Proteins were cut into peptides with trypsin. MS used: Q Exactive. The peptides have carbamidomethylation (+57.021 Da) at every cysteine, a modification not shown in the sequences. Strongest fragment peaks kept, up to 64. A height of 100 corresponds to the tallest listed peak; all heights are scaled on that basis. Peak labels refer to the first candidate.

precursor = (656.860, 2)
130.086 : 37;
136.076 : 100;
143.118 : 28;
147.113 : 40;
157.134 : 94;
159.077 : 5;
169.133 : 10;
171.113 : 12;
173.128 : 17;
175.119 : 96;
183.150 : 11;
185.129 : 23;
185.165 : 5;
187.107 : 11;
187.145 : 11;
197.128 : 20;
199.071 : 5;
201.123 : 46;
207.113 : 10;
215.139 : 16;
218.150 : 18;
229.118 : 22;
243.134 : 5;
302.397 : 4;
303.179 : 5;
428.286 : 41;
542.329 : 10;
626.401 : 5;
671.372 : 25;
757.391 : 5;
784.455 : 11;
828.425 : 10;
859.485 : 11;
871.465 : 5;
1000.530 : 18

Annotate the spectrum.
130.086 y1-NH3
147.113 y1
157.134 a2
185.129 b2
201.123 y2-NH3
215.139 internal EI-CO
218.150 y2
243.134 internal EI
428.286 y4
542.329 y5
671.372 y6
784.455 y7
1000.530 y9

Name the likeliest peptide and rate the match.
AIQSEIENPLAK, secure, 99%

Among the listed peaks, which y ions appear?
y1, y2, y4, y5, y6, y7 and y9.

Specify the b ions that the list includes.
b2.